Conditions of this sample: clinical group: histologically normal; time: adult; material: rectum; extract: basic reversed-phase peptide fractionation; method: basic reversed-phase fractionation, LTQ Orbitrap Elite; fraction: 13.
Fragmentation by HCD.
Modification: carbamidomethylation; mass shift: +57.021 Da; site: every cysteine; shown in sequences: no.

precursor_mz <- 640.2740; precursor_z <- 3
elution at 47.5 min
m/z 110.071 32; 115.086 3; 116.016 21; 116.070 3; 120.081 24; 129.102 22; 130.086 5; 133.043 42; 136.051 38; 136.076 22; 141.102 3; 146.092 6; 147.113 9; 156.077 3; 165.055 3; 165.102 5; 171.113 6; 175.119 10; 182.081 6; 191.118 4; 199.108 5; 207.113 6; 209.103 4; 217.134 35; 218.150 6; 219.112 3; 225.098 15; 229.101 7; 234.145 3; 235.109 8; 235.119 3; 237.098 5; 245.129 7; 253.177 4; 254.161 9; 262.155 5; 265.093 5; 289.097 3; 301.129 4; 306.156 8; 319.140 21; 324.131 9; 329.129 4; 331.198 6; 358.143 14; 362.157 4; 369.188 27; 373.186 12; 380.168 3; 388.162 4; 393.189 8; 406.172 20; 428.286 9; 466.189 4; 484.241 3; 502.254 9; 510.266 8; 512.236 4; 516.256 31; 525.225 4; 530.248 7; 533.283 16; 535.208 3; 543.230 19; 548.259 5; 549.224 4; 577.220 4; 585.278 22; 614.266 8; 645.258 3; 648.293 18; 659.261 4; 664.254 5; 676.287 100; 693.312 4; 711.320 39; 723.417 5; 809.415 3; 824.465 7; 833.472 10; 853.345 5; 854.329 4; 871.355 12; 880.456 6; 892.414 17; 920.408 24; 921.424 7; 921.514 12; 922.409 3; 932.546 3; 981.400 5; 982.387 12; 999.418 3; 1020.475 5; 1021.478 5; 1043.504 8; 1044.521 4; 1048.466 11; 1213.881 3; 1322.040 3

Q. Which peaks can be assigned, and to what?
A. 110.07 = immonium H | 120.08 = immonium F | 133.04 = immonium C(cam) | 136.08 = immonium Y | 182.08 = y1 | 209.10 = int(AH) | 217.13 = int(PF-CO) | 225.10 = int(HS) | 245.13 = int(PF) | 254.16 = b2 | 289.10 = int(QC) | 301.13 = y2-H2O | 306.16 = int(PAH) | 319.14 = y2 | 329.13 = int(CPA) | 362.16 = int(HSH) | 369.19 = b3 | 373.19 = int(PFQ) | 388.16 = y3-H2O | 393.19 = int(PAHS) | 406.17 = y3 | 466.19 = int(CPAH) | 516.26 = b4 | 525.23 = y4-H2O | 530.25 = int(PAHSH) | 543.23 = y4 | 614.27 = y5 | 648.29 = a5 | 659.26 = b5-NH3 | 676.29 = b5 | 693.31 = y6-H2O | 711.32 = y6 | 853.35 = y7-H2O | 871.36 = y7 | 892.41 = a7 | 920.41 = b7 | 981.40 = y8-H2O | 982.39 = y8-NH3 | 999.42 = y8 | 1020.48 = a8 | 1021.48 = a8 isotope | 1048.47 = b8

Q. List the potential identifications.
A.
* RPDFCPFQCPAHSHY (prob. 99%)

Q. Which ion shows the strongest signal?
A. m/z 676.287, ion b5, the first 5 residues (RPDFC), charge 1+.

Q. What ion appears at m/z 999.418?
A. m/z 999.418 corresponds to y8, i.e. the last 8 residues (QCPAHSHY), charge 1+.